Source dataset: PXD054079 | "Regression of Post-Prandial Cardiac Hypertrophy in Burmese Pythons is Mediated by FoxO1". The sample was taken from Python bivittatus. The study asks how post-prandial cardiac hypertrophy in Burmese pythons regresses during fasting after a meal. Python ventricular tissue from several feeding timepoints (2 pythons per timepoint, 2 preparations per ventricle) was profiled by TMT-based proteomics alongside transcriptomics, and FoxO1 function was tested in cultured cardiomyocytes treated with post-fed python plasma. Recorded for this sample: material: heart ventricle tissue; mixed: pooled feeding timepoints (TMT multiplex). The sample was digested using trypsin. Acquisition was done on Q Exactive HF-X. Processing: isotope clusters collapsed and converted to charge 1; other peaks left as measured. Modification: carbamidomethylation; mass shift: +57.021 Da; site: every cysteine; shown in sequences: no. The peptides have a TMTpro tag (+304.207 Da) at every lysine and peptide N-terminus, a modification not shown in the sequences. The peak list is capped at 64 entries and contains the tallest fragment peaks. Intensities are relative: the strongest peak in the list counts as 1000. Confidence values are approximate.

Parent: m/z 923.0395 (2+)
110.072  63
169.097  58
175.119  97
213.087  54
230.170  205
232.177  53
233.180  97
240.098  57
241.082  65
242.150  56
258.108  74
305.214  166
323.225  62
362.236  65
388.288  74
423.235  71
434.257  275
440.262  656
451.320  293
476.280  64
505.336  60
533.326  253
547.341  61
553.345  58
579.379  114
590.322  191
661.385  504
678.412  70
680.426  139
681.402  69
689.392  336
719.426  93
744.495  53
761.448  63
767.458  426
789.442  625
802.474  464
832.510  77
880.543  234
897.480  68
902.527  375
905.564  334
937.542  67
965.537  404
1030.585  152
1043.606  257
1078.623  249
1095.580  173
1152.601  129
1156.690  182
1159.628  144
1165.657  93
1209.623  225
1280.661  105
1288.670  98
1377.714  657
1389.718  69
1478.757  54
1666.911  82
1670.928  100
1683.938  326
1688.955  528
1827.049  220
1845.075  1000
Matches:
1. GNNVLYISTQK: confident, 99%
PTMs: only the fixed ones; Molecular formula: C70[13C]14H139N17[15N]4O24; Share of listed intensity explained: 38%; Bond coverage: 10 of 10; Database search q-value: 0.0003; Protein: U6 snRNA-associated Sm-like protein LSm6 (LSM6, A0A9F2WGT6)
Fragment ions:
* 451.32 = y1
* 579.38 = y2
* 680.43 = y3
* 767.46 = y4
* 880.54 = y5
* 1043.61 = y6
* 1156.69 = y7
* 362.24 = b1
* 476.28 = b2
* 590.32 = b3
* 689.39 = b4
* 802.47 = b5
* 965.54 = b6
* 1078.62 = b7
* 1165.66 = b8
* 937.54 = a6
* 1845.08 = precursor
* 305.21 = cleaved tag